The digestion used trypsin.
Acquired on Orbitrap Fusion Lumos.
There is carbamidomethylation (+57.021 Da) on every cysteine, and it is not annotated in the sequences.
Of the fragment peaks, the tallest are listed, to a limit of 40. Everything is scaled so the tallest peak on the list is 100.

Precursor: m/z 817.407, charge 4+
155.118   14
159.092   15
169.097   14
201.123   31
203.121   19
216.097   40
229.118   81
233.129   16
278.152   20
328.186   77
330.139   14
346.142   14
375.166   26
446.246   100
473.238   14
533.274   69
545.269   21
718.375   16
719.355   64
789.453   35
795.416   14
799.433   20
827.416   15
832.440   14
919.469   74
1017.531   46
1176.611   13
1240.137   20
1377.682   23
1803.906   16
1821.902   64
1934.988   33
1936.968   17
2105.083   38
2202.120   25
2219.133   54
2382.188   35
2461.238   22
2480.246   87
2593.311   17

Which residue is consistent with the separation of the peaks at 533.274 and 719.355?
Gap of 186.081 observed, consistent with residue mass 186.079 for tryptophan (W).

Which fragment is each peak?
y2 at 278.152 | y4 at 446.246 | y5 at 533.274 | y6 at 719.355 | y7 at 832.440 | y8 at 919.469 | y11 at 1176.611 | y13 at 1377.682 | y17 at 1821.902 | y18 at 1934.988 | y19^2+ at 1017.531 | y20 at 2105.083 | y21 at 2219.133 | y22 at 2382.188 | y23^2+ at 1240.137 | y24 at 2593.311 | b2 at 229.118 | b3 at 328.186 | y17-18 at 1803.906 | y21-17 at 2202.120 | y23-18 at 2461.238 | a2 at 201.123 | PA internal at 169.097 | SQ internal at 216.097 | SQN internal at 330.139 | DVM internal at 346.142 | NPY internal at 375.166 | PYNAV internal at 545.269 | Imm-W at 159.092

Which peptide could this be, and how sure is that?
LDVMSQNPYNAVIHLGHSNGTVSLWSPAMK
P(correct): 99%
Close rivals: none in contention

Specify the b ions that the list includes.
b2 and b3.

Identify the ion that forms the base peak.
m/z: 446.246 | Ion: y4 | Description: the last 4 residues (PAMK), charge 1+

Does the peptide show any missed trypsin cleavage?
The peptide contains none.

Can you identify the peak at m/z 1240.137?
The m/z 1240.137 peak is y23^2+, meaning the last 23 residues (PYNAVIHLGHSNGTVSLWSPAMK), charge 2+.